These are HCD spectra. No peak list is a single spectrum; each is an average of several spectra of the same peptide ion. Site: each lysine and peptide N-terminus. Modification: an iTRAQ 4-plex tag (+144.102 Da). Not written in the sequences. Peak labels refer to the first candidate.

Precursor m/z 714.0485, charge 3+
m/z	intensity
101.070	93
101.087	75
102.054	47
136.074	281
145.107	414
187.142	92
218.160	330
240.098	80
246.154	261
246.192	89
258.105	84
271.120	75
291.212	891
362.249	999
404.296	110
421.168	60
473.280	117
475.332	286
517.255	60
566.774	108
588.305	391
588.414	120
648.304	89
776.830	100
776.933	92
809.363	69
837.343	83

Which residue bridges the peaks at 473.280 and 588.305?
Observed 115.025, residue mass 115.027, matched to aspartate (D).

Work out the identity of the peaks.
- y2, 362.25
- y1, 291.21
- cleaved tag, 145.11
- b4, 588.31
- a1, 218.16
- y3, 475.33
- immonium Y, 136.07
- b1, 246.15
- y4, 588.41
- b3, 473.28
- b8 2+, 566.77
- immonium Q, 101.07
- b9 2+, 648.30
- int. QE, 258.11
- int. QE-H2O, 240.10
- int. QEY, 421.17
- immonium E, 102.05

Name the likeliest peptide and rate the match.
TLNDMRQEYEQLIAK
Certainty: 99%